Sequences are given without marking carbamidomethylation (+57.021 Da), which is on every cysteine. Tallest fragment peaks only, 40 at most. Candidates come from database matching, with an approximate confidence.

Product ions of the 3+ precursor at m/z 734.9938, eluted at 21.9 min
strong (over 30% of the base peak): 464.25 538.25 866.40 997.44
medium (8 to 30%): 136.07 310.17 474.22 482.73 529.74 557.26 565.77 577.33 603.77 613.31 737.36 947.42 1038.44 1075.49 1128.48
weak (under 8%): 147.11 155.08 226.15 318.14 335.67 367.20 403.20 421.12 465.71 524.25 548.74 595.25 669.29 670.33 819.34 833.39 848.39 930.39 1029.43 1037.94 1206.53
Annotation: y4 464.25; y8 997.44; b9++ 538.25; y7 866.40; y6 737.36; y9 1128.48; b8++ 474.22; b9-NH3++ 529.74; b10++ 603.77; Imm-Y 136.07; y5 577.33; y17++ isotope 1038.44; b9 1075.49; b5 613.31; y2 310.17; y3 367.20; b10-NH3++ 595.25; int(PGY) 318.14; y7-H2O 848.39; b11++ 669.29; b6 670.33; b7 833.39; b8-NH3++ 465.71; y17++ 1037.94; b10 1206.53; b2 226.15; int(MEC) 421.12; y1 147.11; int(PG) 155.08; y17-NH3++ 1029.43; b6++ 335.67
Best hit: KPSYHGYNQMMECLPGYK (0.99)
Molecular formula: C97H143N25O28S3 | Precursor mass error: -4.6 ppm | Cleavages seen: 15 of 17 | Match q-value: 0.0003 | Observed mass: 2201.960 Da | Stretches of unproven order: S3-H5

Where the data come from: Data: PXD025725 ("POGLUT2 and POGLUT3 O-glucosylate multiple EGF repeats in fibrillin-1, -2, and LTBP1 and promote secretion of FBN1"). Sample origin: Homo sapiens. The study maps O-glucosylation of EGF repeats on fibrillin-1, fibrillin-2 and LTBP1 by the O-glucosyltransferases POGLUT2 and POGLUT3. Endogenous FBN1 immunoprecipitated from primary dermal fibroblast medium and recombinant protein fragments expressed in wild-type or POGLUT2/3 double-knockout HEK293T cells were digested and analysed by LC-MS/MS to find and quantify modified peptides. Sample details: strain: HEK293T; material: recombinant protein purified from conditioned medium; genotype: wild type; protein: LTBP1. Digestion enzyme: trypsin. Data were collected with HCD fragmentation on Q Exactive.